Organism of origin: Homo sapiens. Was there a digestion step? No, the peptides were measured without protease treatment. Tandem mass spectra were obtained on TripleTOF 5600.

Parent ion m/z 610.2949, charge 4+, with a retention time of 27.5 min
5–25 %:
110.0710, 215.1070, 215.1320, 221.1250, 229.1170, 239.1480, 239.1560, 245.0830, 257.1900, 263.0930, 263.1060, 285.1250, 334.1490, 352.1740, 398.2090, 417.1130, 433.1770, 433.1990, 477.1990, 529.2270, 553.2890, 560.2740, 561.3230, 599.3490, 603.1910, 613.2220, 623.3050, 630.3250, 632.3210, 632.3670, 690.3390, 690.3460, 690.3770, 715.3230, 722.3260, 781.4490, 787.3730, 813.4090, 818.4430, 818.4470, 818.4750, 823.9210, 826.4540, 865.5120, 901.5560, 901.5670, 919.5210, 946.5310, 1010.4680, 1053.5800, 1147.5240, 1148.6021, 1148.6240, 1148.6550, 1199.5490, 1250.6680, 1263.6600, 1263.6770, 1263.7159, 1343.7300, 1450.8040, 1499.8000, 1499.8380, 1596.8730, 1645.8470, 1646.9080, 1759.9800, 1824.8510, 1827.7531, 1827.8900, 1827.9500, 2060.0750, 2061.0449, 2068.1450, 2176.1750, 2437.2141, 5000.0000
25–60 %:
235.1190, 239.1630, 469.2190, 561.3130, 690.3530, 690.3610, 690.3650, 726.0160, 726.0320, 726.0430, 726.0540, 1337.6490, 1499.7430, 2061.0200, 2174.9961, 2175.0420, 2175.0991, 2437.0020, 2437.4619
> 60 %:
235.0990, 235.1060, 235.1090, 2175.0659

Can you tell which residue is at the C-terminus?
R, that is, arginine.

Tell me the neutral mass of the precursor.
Mass (neutral) 2437.150 Da, computed as (m/z − 1.00728) × 4.

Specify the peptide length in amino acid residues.
Length: 20 residues.

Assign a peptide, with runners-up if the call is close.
{"DFDGDEIFHVDMAKKETVWR": 0.99}

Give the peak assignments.
110.0710 -> Imm-H, 235.1090 -> a2, 245.0830 -> b2-H2O, 263.1060 -> b2, 561.3130 -> y4, 623.3050 -> y10-H2O^2+, 630.3250 -> y15^3+, 632.3210 -> y10^2+, 690.3530 -> y5, 726.0160 -> y18^3+, 818.4470 -> y6, 823.9210 -> y13^2+, 946.5310 -> y7, 1148.6240 -> y9, 1263.6600 -> y10, 1499.8000 -> y12, 1759.9800 -> y14, 2061.0200 -> y17

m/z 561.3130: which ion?
m/z 561.3130 is assigned as y4, that is, the last 4 residues (TVWR), charge 1+.

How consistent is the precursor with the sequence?
The theoretical value, m/z 610.2916, yields a relative error of +5.4 ppm.